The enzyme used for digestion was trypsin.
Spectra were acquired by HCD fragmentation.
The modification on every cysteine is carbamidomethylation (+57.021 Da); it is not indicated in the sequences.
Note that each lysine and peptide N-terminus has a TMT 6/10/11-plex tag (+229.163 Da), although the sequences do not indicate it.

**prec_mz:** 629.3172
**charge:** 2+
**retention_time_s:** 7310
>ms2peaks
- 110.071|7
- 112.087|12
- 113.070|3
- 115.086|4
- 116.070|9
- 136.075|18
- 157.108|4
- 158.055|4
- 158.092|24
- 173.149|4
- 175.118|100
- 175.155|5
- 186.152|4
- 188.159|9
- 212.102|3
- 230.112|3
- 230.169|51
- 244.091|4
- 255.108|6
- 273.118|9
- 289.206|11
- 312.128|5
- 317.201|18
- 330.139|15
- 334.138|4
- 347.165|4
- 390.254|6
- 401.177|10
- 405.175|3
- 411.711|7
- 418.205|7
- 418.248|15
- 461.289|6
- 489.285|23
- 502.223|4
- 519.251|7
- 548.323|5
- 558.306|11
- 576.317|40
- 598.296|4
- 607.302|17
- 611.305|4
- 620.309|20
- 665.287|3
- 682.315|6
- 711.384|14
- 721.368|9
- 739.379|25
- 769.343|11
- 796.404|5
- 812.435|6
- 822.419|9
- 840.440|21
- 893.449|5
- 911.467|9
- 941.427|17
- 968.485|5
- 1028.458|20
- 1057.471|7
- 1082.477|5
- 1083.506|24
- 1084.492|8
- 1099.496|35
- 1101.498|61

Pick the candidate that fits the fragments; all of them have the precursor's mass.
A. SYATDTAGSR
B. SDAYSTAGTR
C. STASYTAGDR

The answer is C.

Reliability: 99%
Ion assignments: 175.118 -> y(1) | 347.165 -> y(3) | 418.205 -> y(4) | 519.251 -> y(5) | 682.315 -> y(6) | 769.343 -> y(7) | 941.427 -> y(9) | 317.201 -> b(1) | 418.248 -> b(2) | 489.285 -> b(3) | 576.317 -> b(4) | 739.379 -> b(5) | 911.467 -> b(7) | 968.485 -> b(8) | 1083.506 -> b(9) | 157.108 -> y(1)-H2O | 158.092 -> y(1)-NH3 | 273.118 -> y(2)-NH3 | 330.139 -> y(3)-NH3 | 401.177 -> y(4)-NH3 | 502.223 -> y(5)-NH3 | 665.287 -> y(6)-NH3 | 558.306 -> b(4)-H2O | 721.368 -> b(5)-H2O | 822.419 -> b(6)-H2O | 893.449 -> b(7)-H2O | 289.206 -> a(1) | 390.254 -> a(2) | 461.289 -> a(3) | 548.323 -> a(4) | 711.384 -> a(5) | 620.309 -> p-H2O^2 | 212.102 -> internal TAG-H2O | 230.112 -> internal TAG | 244.091 -> internal AGD | 112.087 -> imm R-NH3 | 136.075 -> imm Y | 230.169 -> whole tag